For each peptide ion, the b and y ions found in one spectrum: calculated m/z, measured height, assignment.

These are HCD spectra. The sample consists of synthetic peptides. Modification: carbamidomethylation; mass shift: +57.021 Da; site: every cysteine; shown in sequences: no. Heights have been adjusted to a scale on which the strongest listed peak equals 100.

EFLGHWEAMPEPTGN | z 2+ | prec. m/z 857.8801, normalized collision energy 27
133.061(2) [y1+]
190.082(5) [y2+]
277.118(1) [b2+]
291.130(5) [y3+]
388.183(100) [y4+]
517.225(1) [y5+]
584.283(6) [b5+]
614.278(51) [y6+]
745.319(12) [y7+]
763.343(2) [b13++]
770.362(9) [b6+]
899.405(11) [b7+]
970.442(29) [b8+]
1101.482(61) [b9+]
1198.535(3) [b10+]
1325.558(1) [y12+]
1327.578(42) [b11+]
1525.678(1) [b13+]

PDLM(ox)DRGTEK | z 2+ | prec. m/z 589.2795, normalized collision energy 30
147.113(55) [y1+]
213.087(69) [b2+]
326.171(15) [b3+]
483.240(100) [y8++]
516.227(13) [b9++]
540.753(23) [y9++]
588.233(20) [b5+]
590.326(23) [y5+]
705.353(13) [y6+]
965.472(37) [y8+]
1031.446(39) [b9+]
1080.499(20) [y9+]

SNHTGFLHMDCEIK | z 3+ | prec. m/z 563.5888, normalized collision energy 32
147.113(70) [y1+]
202.082(20) [b2+]
260.197(64) [y2+]
339.141(26) [b3+]
389.239(4) [y3+]
440.189(11) [b4+]
447.714(21) [b8++]
466.702(69) [y7++]
497.210(8) [b5+]
513.235(7) [b9++]
523.244(29) [y8++]
549.270(25) [y4+]
570.748(21) [b10++]
596.778(6) [y9++]
625.289(32) [y10++]
644.279(27) [b6+]
650.763(28) [b11++]
664.297(42) [y5+]
675.813(62) [y11++]
715.285(40) [b12++]
744.342(33) [y12++]
757.363(31) [b7+]
771.827(4) [b13++]
795.338(100) [y6+]
894.422(4) [b8+]
932.396(39) [y7+]
1045.480(8) [y8+]
1249.570(7) [y10+]

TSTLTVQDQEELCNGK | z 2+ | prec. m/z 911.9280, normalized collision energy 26
147.113(8) [y1+]
189.087(2) [b2+]
204.134(10) [y2+]
290.135(14) [b3+]
318.177(15) [y3+]
403.219(11) [b4+]
478.208(42) [y4+]
504.266(19) [b5+]
591.292(26) [y5+]
603.335(13) [b6+]
610.764(4) [y10++]
710.822(7) [y12++]
720.334(17) [y6+]
731.393(4) [b7+]
767.364(8) [y13++]
817.888(8) [y14++]
846.420(4) [b8+]
849.377(18) [y7+]
977.436(19) [y8+]
1092.463(57) [y9+]
1103.521(3) [b10+]
1220.521(100) [y10+]
1232.564(3) [b11+]
1319.590(52) [y11+]
1345.648(3) [b12+]
1420.637(42) [y12+]
1533.721(3) [y13+]

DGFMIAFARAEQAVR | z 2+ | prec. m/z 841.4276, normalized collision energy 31
175.119(22) [y1+]
274.187(1) [y2+]
320.124(19) [b3+]
345.224(2) [y3+]
450.754(1) [y8++]
451.165(10) [b4+]
473.283(10) [y4+]
524.288(2) [y9++]
559.807(1) [y10++]
564.249(3) [b5+]
602.326(1) [y5+]
616.349(2) [y11++]
635.286(3) [b6+]
669.319(1) [b12++]
673.363(4) [y6+]
681.869(1) [y12++]
704.838(1) [b13++]
754.372(1) [b14++]
755.403(1) [y13++]
782.354(1) [b7+]
783.914(100) [y14++]
829.464(1) [y7+]
853.391(1) [b8+]
900.501(1) [y8+]
1009.492(2) [b9+]
1118.607(1) [y10+]
1209.572(5) [b11+]
1337.631(1) [b12+]
1408.668(2) [b13+]
1507.736(5) [b14+]

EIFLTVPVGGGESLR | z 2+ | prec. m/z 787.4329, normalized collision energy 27
175.119(1) [y1+]
243.134(6) [b2+]
288.203(1) [y2+]
375.235(1) [y3+]
390.202(9) [b3+]
436.235(3) [y9++]
485.769(1) [y10++]
503.286(3) [b4+]
561.299(1) [y5+]
604.334(4) [b5+]
618.321(1) [y6+]
666.370(1) [y13++]
675.342(3) [y7+]
703.403(2) [b6+]
774.410(1) [y8+]
871.463(100) [y9+]
970.532(12) [y10+]
1071.579(16) [y11+]
1184.663(5) [y12+]
1331.732(2) [y13+]

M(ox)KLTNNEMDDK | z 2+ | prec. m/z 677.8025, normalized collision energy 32
147.113(28) [y1+]
262.140(62) [y2+]
276.138(54) [b2+]
377.167(22) [y3+]
389.222(43) [b3+]
508.207(22) [y4+]
604.285(20) [y10++]
751.293(17) [y6+]
865.336(16) [y7+]
966.383(100) [y8+]
1079.467(85) [y9+]
1093.465(16) [b9+]
1207.562(13) [y10+]

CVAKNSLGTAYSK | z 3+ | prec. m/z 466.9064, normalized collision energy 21
147.113(7) [y1+]
234.145(6) [y2+]
260.106(13) [b2+]
313.661(5) [y6++]
330.660(15) [b6++]
387.202(17) [b7++]
397.208(7) [y3+]
415.713(3) [b8++]
459.238(4) [b4+]
468.245(15) [y4+]
569.293(13) [y5+]
570.306(61) [y11++]
573.281(4) [b5+]
619.841(7) [y12++]
626.314(100) [y6+]
660.313(19) [b6+]
739.398(4) [y7+]
773.397(4) [b7+]
830.419(3) [b8+]
931.467(3) [b9+]

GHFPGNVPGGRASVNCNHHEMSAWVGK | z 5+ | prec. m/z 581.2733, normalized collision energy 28
147.113(4) [y1+]
195.088(22) [b2+]
204.134(9) [y2+]
303.203(5) [y3+]
305.640(4) [b6++]
342.156(25) [b3+]
355.174(4) [b7++]
439.209(1) [b4+]
489.282(3) [y4+]
496.230(5) [b5+]
522.750(4) [y9++]
591.280(2) [y10++]
610.273(41) [b6+]
617.807(2) [b13++]
647.351(4) [y6+]
699.655(11) [y19+++]
708.989(2) [b20+++]
709.342(14) [b7+]
728.316(3) [y12++]
732.006(100) [y20+++]
765.029(3) [y21+++]
778.392(3) [y7+]
822.050(4) [y23+++]
903.424(5) [y25+++]
907.434(2) [y8+]